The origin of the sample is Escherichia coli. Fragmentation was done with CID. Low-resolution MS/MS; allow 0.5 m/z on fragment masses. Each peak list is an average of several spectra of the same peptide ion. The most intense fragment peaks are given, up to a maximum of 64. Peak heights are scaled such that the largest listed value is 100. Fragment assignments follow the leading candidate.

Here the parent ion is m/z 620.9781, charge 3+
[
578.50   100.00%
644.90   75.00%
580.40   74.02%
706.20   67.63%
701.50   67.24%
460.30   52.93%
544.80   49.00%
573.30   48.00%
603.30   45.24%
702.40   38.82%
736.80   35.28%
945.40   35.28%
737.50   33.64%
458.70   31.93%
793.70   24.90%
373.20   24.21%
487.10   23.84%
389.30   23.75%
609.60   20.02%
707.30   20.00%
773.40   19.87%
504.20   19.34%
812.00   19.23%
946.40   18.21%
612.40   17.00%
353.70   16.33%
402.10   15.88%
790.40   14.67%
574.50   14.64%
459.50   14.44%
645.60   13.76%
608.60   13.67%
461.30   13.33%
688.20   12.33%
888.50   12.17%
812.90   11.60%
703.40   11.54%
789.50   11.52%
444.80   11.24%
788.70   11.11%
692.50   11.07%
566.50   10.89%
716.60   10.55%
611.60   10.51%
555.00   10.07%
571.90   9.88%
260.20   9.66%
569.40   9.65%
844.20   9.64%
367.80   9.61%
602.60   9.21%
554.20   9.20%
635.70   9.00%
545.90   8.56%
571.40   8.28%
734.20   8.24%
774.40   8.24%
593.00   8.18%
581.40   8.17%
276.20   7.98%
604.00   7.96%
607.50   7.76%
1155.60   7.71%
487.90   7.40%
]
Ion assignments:
- y2+ +TR, 276.20
- y3+ +L, 389.30
- y4+ +A, 460.30
- y5+ +I, 573.30
- y7+ +AE, 773.40
- y8+ +D, 888.50
- y8++, 444.80
- y9+ +G, 945.40
- y11+ +PL, 1155.60
- y11++, 578.50
- y16++, 812.00
- b7+, 706.20
- b7++, 353.70
- b8++ +P, 402.10
- b9++ +L, 458.70
- b10++ +G, 487.10
- b11++ +D, 544.80
- b12++ +A, 580.40
- b13++ +E, 644.90
- b14++ +I, 701.50
- b15++ +A, 736.80
- b16++ +L, 793.70
- b17++ +T, 844.20
- b7-H2O+, 688.20
- b12-H2O++, 571.40
- b14-H2O++, 692.50
- y4+ isotope, 461.30
- b7+ isotope, 707.30
- y7+ isotope, 774.40
- y9+ isotope, 946.40
Possible identities:
1. THDSHGAPLGDAEIALTR (prob. 99%)
PTMs: none
Formula: C78H125N25O28
Share of listed intensity explained: 66%
Protein match: Transketolase 1 (tktA, P27302)
Residues: 257-274
Species: Escherichia coli